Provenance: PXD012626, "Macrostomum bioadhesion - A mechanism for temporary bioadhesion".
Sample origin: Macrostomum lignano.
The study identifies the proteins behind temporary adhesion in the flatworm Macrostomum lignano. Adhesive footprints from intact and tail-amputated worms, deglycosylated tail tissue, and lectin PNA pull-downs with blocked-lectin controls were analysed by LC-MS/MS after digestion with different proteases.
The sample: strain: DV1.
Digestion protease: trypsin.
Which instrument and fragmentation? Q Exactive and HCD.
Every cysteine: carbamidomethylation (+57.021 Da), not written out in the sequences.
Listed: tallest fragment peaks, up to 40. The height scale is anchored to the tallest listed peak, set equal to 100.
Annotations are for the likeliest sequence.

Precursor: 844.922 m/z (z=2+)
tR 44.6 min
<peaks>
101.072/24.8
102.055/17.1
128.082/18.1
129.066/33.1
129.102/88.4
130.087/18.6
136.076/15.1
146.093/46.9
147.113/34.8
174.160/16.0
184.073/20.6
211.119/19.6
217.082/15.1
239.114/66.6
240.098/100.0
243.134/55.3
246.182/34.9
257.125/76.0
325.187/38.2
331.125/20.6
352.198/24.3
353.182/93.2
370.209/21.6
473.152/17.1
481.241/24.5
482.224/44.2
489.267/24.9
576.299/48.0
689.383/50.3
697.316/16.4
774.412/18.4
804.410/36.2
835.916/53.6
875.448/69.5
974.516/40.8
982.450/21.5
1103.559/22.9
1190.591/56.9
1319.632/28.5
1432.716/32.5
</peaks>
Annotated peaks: 147.113: y1 +K, 246.182: y2 +V, 489.267: y4 +NE, 576.299: y5 +S, 689.383: y6 +L, 804.410: y7 +D, 875.448: y8 +A, 974.516: y9 +V, 1103.559: y10 +E, 1190.591: y11 +S, 1319.632: y12 +E, 1432.716: y13 +L, 257.125: b2 +QQ, 370.209: b3 +L, 129.102: y1-18, 130.087: y1-17, 239.114: b2-18, 240.098: b2-17, 352.198: b3-18, 353.182: b3-17, 481.241: b4-18, 482.224: b4-17, 697.316: b6-18, 982.450: b9-18, 101.072: a1, 835.916: precursor-18(2+), 217.082: ES internal, 243.134: LE internal, 331.125: SNE internal, 102.055: imm. E
Top candidate: QQLESEVADLSNEVK 99%
Mods: none
Formula: C70H117N19O29
Precursor neutral mass: 1687.829 Da